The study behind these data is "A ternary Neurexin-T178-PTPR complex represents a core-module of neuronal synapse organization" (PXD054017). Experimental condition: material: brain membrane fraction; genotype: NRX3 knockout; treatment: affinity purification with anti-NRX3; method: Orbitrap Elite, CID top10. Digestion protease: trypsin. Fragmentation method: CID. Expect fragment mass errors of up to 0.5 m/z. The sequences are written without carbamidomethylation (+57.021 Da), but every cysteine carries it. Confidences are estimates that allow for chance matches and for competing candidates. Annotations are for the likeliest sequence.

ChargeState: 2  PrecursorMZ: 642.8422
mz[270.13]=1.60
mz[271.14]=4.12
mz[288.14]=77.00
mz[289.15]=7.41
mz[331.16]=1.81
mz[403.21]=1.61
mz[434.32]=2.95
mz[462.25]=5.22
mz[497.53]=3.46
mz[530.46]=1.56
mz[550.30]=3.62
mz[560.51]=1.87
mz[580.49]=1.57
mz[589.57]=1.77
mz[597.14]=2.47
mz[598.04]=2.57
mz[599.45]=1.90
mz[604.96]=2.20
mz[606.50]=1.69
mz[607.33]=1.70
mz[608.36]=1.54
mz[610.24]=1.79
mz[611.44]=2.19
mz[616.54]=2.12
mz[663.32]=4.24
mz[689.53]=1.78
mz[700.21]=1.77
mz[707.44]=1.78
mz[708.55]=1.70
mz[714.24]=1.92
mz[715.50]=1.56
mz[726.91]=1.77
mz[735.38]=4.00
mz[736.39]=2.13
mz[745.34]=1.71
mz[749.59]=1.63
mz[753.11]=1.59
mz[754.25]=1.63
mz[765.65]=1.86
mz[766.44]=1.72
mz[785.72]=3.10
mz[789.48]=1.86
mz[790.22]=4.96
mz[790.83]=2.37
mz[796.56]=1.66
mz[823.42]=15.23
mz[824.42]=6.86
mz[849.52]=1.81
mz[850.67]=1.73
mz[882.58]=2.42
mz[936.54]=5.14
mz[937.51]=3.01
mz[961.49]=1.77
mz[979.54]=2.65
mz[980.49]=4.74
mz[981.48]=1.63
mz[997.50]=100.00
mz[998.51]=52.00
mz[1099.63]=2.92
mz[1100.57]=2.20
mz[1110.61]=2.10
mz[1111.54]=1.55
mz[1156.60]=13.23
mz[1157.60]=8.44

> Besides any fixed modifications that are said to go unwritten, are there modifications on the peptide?
No modification to report.

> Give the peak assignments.
* 288.14 = y2 +IR
* 550.30 = y4 +FD
* 663.32 = y5 +I
* 823.42 = y6 +C
* 936.54 = y7 +I
* 1099.63 = y8 +Y
* 1156.60 = y9 +G
* 462.25 = b4
* 735.38 = b6 +CI
* 882.58 = b7 +F
* 997.50 = b8 +D
* 1110.61 = b9 +I
* 271.14 = y2-17
* 979.54 = b8-18
* 980.49 = b8-17
* 434.32 = a4
* 736.39 = b6 isotope
* 824.42 = y6 isotope
* 937.51 = y7 isotope
* 981.48 = b8-17 isotope
* 998.51 = b8 isotope
* 1100.57 = y8 isotope
* 1111.54 = b9 isotope
* 1157.60 = y9 isotope

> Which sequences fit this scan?
KGYICIFDIR (confident, 99%)